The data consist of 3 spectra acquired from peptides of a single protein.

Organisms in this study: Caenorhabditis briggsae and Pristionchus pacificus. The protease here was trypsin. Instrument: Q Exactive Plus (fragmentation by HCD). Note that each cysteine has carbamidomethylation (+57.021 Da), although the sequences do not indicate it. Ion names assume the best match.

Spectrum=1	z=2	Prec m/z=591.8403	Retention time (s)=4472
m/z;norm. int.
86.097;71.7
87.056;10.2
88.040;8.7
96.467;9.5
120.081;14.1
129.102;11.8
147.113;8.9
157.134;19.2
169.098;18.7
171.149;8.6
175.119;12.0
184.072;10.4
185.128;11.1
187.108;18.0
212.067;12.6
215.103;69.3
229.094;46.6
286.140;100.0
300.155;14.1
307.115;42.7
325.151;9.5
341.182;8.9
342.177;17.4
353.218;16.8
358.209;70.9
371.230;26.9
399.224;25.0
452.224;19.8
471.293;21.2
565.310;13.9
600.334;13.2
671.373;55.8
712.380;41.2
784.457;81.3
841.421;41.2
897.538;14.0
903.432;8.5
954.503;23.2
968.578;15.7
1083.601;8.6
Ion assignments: 147.113 [y1 +K], 358.209 [y3 +PN], 471.293 [y4 +L], 600.334 [y5 +E], 671.373 [y6 +A], 784.457 [y7 +I], 897.538 [y8 +I], 968.578 [y9 +A], 1083.601 [y10 +D], 215.103 [b2 +VD], 286.140 [b3 +A], 399.224 [b4 +I], 129.102 [y1-18], 341.182 [y3-17], 187.108 [a2], 371.230 [a4], 157.134 [int AI-28], 185.128 [int AI], 300.155 [int DAI], 86.097 [imm. L/I], 87.056 [imm. N], 88.040 [imm. D]
Proposed peptide: VDAIIAELPNK
Conf.: high

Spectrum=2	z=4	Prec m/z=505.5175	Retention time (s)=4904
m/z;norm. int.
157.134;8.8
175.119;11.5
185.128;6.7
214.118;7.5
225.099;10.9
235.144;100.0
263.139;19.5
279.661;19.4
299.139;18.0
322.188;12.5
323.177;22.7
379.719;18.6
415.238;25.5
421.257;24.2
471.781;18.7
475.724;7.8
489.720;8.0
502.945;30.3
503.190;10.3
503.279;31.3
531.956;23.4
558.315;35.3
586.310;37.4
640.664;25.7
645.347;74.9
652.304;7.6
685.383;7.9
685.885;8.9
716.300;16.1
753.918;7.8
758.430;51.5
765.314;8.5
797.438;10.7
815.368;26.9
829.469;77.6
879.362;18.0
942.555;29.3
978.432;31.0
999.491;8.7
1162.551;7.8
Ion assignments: 175.119 [y1 +R], 322.188 [y2 +F], 421.257 [y3 +V], 558.315 [y4 +H], 279.661 [y4^2], 645.347 [y5 +S], 323.177 [y5^2], 758.430 [y6 +L], 379.719 [y6^2], 829.469 [y7 +A], 415.238 [y7^2], 942.555 [y8 +L], 471.781 [y8^2], 685.383 [y12^2], 753.918 [y13^2 +H], 502.945 [y13^3], 531.956 [y14^3 +S], 586.310 [y15^3 +Y], 640.664 [y16^3 +Y], 263.139 [b2 +VY], 765.314 [b6], 978.432 [b8 +VN], 489.720 [b8^2], 235.144 [a2], 157.134 [int LA-28], 185.128 [int LA], 214.118 [int VN], 225.099 [int SH], 503.190 [int YSHD], 503.279 [y13^3 iso1], 685.885 [y12^2 iso1]
Proposed peptide: VYYSHDVNVLALSHVFR
Conf.: high

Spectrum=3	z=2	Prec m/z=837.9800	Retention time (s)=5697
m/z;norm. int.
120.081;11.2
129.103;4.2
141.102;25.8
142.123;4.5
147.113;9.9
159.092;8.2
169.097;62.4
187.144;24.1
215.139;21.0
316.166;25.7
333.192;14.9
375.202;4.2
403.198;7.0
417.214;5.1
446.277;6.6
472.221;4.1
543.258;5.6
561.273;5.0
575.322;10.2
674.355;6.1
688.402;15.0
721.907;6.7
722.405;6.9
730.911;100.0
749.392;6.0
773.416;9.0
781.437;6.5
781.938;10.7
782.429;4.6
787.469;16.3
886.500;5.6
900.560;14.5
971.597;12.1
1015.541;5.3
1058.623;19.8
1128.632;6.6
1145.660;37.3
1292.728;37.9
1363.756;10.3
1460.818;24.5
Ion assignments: 147.113 [y1 +K], 333.192 [y2 +W], 446.277 [y3 +L], 575.322 [y4 +E], 688.402 [y5 +L], 787.469 [y6 +V], 900.560 [y7 +L], 971.597 [y8 +A], 1058.623 [y9 +S], 1145.660 [y10 +S], 1292.728 [y11 +F], 1363.756 [y12 +A], 1460.818 [y13 +P], 730.911 [y13^2], 781.437 [y14^2 +T], 215.139 [b2 +IT], 129.103 [y1-18], 316.166 [y2-17], 1128.632 [y10-17], 721.907 [y13-18^2], 722.405 [y13-17^2], 187.144 [a2], 141.102 [int PA-28], 169.097 [int PA], 403.198 [int PAFS], 417.214 [int TPAF], 120.081 [imm. F], 159.092 [imm. W], 781.938 [y14^2 iso1]
Proposed peptide: ITPAFSSALVLELWK
Conf.: high

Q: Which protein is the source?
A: acid phosphatase (WBGene00093585, A0A2A6CEC8, Pristionchus pacificus).

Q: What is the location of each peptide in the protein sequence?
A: VDAIIAELPNK (519-529), VYYSHDVNVLALSHVFR (605-621), ITPAFSSALVLELWK (629-643).

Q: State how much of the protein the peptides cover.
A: Sequence coverage: 43/696 residues, 6%.